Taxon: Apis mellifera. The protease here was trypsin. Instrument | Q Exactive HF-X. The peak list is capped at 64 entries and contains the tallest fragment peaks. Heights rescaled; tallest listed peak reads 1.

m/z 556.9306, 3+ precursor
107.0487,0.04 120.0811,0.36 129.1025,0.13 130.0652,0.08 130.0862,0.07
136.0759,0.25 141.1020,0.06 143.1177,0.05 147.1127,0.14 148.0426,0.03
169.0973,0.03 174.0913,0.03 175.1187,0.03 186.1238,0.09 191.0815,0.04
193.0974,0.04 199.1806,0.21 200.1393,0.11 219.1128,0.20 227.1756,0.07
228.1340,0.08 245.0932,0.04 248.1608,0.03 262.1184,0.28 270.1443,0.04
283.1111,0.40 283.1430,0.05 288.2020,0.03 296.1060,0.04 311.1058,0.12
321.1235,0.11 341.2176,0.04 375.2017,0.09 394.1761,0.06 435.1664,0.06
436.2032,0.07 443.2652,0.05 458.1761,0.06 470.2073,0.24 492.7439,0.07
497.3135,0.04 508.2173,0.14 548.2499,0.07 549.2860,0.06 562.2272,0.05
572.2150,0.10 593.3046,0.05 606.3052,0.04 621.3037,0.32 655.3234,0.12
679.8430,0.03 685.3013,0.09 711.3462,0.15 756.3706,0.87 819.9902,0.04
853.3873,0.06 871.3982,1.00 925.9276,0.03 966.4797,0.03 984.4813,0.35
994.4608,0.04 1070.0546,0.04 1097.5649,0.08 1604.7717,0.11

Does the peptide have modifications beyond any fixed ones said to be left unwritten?
Yes. Present: oxidation on M1, carbamidomethylation on K9 and carbamidomethylation on C10.

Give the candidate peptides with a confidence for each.
1. M[Oxidation]YFNLIDTK[Carbamidomethyl]C[Carbamidomethyl]YK, 90%

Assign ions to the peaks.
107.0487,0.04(unassigned) 120.0811,0.36(F immonium) 129.1025,0.13(y1-H2O) 130.0652,0.08(unassigned) 130.0862,0.07(y1-NH3)
136.0759,0.25(Y immonium) 141.1020,0.06(unassigned) 143.1177,0.05(unassigned) 147.1127,0.14(y1) 148.0426,0.03(unassigned)
169.0973,0.03(unassigned) 174.0913,0.03(unassigned) 175.1187,0.03(unassigned) 186.1238,0.09(unassigned) 191.0815,0.04(unassigned)
193.0974,0.04(unassigned) 199.1806,0.21(LI-CO internal) 200.1393,0.11(NL-CO internal) 219.1128,0.20(unassigned) 227.1756,0.07(LI internal)
228.1340,0.08(NL internal) 245.0932,0.04(unassigned) 248.1608,0.03(unassigned) 262.1184,0.28(FN internal) 270.1443,0.04(unassigned)
283.1111,0.40(a2) 283.1430,0.05(unassigned) 288.2020,0.03(unassigned) 296.1060,0.04(unassigned) 311.1058,0.12(b2)
321.1235,0.11(unassigned) 341.2176,0.04(NLI internal) 375.2017,0.09(FNL internal) 394.1761,0.06(b3-CH4SO) 435.1664,0.06(unassigned)
436.2032,0.07(y6^2+) 443.2652,0.05(unassigned) 458.1761,0.06(b3) 470.2073,0.24(y3) 492.7439,0.07(y7^2+)
497.3135,0.04(unassigned) 508.2173,0.14(b4-CH4SO) 548.2499,0.07(unassigned) 549.2860,0.06(y8^2+) 562.2272,0.05(DTK[Carbamidomethyl]C[Carbamidomethyl] internal)
572.2150,0.10(b4) 593.3046,0.05(unassigned) 606.3052,0.04(y9^2+) 621.3037,0.32(b5-CH4SO) 655.3234,0.12(y4)
679.8430,0.03(y10^2+) 685.3013,0.09(b5) 711.3462,0.15(unassigned) 756.3706,0.87(y5) 819.9902,0.04(unassigned)
853.3873,0.06(y6-H2O) 871.3982,1.00(y6) 925.9276,0.03(unassigned) 966.4797,0.03(y7-H2O) 984.4813,0.35(y7)
994.4608,0.04(unassigned) 1070.0546,0.04(unassigned) 1097.5649,0.08(y8) 1604.7717,0.11(unassigned)